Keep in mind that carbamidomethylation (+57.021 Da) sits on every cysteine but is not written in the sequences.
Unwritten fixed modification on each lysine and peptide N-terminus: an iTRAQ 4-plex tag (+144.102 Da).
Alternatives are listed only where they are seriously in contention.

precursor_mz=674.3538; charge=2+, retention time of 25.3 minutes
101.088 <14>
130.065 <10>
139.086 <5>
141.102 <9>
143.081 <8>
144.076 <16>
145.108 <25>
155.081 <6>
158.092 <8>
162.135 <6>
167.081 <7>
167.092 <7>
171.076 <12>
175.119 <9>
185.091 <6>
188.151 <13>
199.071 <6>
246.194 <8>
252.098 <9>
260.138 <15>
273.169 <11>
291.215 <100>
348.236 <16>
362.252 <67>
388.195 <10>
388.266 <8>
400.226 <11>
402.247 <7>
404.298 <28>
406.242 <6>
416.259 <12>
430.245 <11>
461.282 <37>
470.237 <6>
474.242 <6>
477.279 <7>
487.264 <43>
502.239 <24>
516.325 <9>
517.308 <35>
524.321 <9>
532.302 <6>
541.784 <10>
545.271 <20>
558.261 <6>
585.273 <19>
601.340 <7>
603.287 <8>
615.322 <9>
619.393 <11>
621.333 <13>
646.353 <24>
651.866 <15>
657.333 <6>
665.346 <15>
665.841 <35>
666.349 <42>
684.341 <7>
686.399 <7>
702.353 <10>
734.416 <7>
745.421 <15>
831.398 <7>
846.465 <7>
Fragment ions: 175.119 [y1+], 416.259 [y3+], 517.308 [y4+], 646.353 [y5+], 745.421 [y6+], 846.465 [y7+], 260.138 [b1+], 388.195 [b2+], 502.239 [b3+], 603.287 [b4+], 702.353 [b5+], 831.398 [b6+], 158.092 [y1-NH3+], 585.273 [b4-H2O+], 684.341 [b5-H2O+], 474.242 [a3+], 665.346 [parent-H2O++], 665.841 [parent-NH3++], 145.108 [cleaved tag]
Leading candidate: DQNTVETLQR
Estimated probability: 99%
Monoisotopic mass: 1346.6912 Da
Intensity explained: 30%
Cleavages seen: 8 of 9
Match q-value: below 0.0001
Order not fixed by the main ion series: L8-Q9

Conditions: The sample is from Homo sapiens. Enzyme used for proteolysis: trypsin. Setup: LTQ Orbitrap, HCD.